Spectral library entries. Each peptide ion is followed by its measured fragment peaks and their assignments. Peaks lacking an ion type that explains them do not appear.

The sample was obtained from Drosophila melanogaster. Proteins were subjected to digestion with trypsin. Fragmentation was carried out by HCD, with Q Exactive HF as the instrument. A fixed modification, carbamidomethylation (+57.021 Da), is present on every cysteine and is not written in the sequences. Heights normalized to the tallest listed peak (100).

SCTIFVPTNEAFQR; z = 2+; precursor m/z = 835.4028
120.081 <5> [imm. F] 175.119 <6> [y1] 187.145 <2> [internal-TI-CO] 197.128 <2> [internal-VP] 215.139 <5> [internal-TI]
220.076 <1> [a2] 248.070 <10> [b2] 261.159 <4> [internal-IF] 331.107 <21> [b3-H2O] 344.194 <3> [internal-FVP]
349.118 <12> [b3] 362.207 <2> [internal-TIF] 434.204 <2> [a4] 444.192 <11> [b4-H2O] 462.201 <4> [b4]
481.736 <2> [y8^2] 521.285 <5> [y4] 581.277 <2> [a5] 591.258 <4> [b5-H2O] 609.274 <2> [b5]
865.418 <2> [y7] 944.449 <4> [y8-H2O] 945.441 <4> [y8-NH3] 962.470 <100> [y8] 1061.540 <19> [y9]
1208.608 <34> [y10] 1321.681 <5> [y11]
Estimated probability: 99%

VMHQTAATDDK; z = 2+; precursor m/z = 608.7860
84.082 <20> [imm. K-NH3] 104.053 <2> [imm. M] 110.072 <100> [imm. H] 129.103 <27> [y1-H2O] 130.087 <18> [y1-NH3]
147.113 <32> [y1] 173.093 <2> [internal-TA] 203.122 <30> [a2] 231.116 <3> [b2] 244.129 <6> [y2-H2O]
245.114 <7> [y2-NH3] 262.140 <67> [y2] 266.125 <28> [y5-H2O^2] 269.107 <22> [internal-MH] 350.165 <9> [b3-H2O]
367.171 <3> [internal-HQT] 368.176 <43> [b3] 377.167 <14> [y3] 397.165 <7> [internal-MHQ] 478.214 <14> [y4]
484.725 <11> [y9-H2O^2] 493.731 <69> [y9^2] 496.236 <11> [b4] 549.252 <16> [y5] 559.251 <13> [y10^2]
620.289 <16> [y6] 650.308 <2> [b6-H2O] 668.319 <7> [b6] 703.320 <7> [y7-H2O] 721.338 <50> [y7]
739.359 <3> [b7] 831.390 <9> [y8-H2O] 832.371 <27> [y8-NH3] 849.396 <28> [y8] 955.428 <5> [b9]
986.457 <19> [y9]
Estimated probability: 99%

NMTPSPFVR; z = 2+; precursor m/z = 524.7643
74.061 <8> [imm. T] 120.081 <100> [imm. F] 175.119 <10> [y1] 218.095 <10> [a2] 229.064 <8> [b2-NH3]
246.090 <19> [b2] 347.138 <5> [b3] 518.306 <7> [y4] 605.338 <5> [y5] 702.394 <44> [y6]
803.442 <15> [y7]
Estimated probability: 98%

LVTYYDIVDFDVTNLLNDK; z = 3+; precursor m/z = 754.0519
185.165 <39> [a2] 199.181 <15> [internal-LL-CO] 201.123 <100> [internal-VT] 213.160 <12> [b2] 227.175 <10> [internal-LL]
229.119 <26> [internal-DI] 235.108 <28> [internal-DF-CO] 237.123 <27> [internal-TY-CO] 262.140 <13> [y2] 263.105 <10> [internal-DF]
265.120 <7> [internal-TY] 296.197 <8> [b3-H2O] 329.180 <11> [internal-TNL] 376.183 <32> [y3] 378.129 <10> [internal-DFD]
392.183 <10> [internal-YDI] 442.161 <8> [internal-YYD] 489.265 <37> [y4] 543.208 <11> [internal-TYYD] 602.354 <11> [y5]
699.361 <8> [y6-NH3] 716.392 <27> [y6] 737.348 <10> [b6-H2O] 817.452 <58> [y7] 868.453 <8> [b7]
916.510 <12> [y8] 1031.540 <15> [y9] 1178.601 <10> [y10] 1293.623 <9> [y11]
Estimated probability: 99%

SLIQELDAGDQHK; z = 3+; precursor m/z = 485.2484
101.072 <12> [imm. Q] 110.072 <16> [imm. H] 129.102 <31> [y1-H2O] 130.086 <12> [y1-NH3] 147.113 <21> [y1]
173.129 <100> [a2] 201.123 <29> [b2] 244.093 <4> [internal-DAG] 284.172 <6> [y2] 357.176 <5> [internal-LDAG]
371.191 <6> [internal-IQE] 561.765 <7> [y10-H2O^2] 562.260 <17> [y10-NH3^2] 584.279 <19> [y5] 655.317 <18> [y6]
770.346 <15> [y7] 1012.470 <16> [y9]
Estimated probability: 99%

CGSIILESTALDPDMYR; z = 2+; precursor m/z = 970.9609
136.076 <7> [imm. Y] 175.119 <15> [y1] 218.059 <11> [b2] 287.081 <28> [b3-H2O] 305.091 <29> [b3]
371.229 <4> [internal-GSII] 390.179 <10> [a4] 400.164 <26> [b4-H2O] 418.177 <17> [b4] 469.223 <24> [y3]
503.265 <8> [a5] 513.252 <3> [b5-H2O] 531.263 <4> [b5] 681.302 <100> [y5] 796.331 <11> [y6]
909.419 <4> [y7] 980.448 <9> [y8] 1081.493 <11> [y9] 1168.530 <25> [y10] 1297.574 <24> [y11]
1410.658 <35> [y12] 1523.744 <17> [y13]
Estimated probability: 99%